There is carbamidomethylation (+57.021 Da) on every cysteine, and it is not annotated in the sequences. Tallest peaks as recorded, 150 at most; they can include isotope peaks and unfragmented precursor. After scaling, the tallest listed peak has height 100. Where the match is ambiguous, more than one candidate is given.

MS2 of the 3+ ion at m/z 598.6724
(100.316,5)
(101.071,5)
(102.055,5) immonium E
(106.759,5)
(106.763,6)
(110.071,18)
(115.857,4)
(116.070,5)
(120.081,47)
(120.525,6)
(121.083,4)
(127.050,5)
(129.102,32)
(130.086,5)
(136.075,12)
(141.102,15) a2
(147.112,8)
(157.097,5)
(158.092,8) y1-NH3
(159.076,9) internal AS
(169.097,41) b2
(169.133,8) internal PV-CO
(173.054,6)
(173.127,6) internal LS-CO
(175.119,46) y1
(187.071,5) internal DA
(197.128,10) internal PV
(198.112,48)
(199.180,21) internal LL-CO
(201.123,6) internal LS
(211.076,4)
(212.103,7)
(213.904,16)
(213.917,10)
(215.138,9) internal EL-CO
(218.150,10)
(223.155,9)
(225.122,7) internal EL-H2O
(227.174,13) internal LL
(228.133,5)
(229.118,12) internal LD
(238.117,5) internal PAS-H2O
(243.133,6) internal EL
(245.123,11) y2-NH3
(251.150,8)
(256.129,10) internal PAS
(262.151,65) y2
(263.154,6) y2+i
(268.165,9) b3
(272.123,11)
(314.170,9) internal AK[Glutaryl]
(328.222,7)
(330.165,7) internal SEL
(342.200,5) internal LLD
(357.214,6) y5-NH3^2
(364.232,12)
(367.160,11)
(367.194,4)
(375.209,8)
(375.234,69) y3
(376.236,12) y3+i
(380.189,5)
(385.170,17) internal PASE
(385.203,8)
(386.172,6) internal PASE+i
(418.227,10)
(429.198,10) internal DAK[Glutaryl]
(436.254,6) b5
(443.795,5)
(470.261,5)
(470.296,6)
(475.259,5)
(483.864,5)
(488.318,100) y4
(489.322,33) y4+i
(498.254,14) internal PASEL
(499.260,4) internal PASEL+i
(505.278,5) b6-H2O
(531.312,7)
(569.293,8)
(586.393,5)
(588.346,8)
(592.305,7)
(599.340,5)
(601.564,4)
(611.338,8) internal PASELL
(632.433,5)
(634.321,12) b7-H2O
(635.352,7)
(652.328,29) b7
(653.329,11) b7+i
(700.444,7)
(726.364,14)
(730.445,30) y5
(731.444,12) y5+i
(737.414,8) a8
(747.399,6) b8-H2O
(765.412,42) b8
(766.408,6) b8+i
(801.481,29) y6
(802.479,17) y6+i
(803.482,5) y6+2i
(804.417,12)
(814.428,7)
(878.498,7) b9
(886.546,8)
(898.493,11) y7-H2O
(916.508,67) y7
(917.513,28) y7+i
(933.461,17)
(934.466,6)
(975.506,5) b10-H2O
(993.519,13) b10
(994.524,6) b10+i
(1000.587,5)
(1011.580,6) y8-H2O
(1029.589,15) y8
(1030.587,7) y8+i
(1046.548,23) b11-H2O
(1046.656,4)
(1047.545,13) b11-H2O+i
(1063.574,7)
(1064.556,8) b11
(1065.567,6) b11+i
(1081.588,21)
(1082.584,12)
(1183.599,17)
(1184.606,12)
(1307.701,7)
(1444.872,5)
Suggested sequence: APVPASELLDAK[Glutaryl]ILSR
How sure: 0.90
Modifications: glutarylation on K12
Monoisotopic mass: 1792.9935 Da
Mass error: +1.1 ppm
Intensity explained: 64%
Backbone bonds with an ion: 12 of 15
Organism: Mus musculus

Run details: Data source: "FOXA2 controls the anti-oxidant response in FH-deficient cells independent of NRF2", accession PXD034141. Source species: Mus musculus. Sample details: strain: Fh1-/- clone 1 cell line; material: cells; genotype: Fh1 knockout; time: 48 hours culture; extract: RIME immunoprecipitation, on-bead tryptic digest. Cleavage enzyme: trypsin. The instrument was Q Exactive HF, and the fragmentation method was HCD.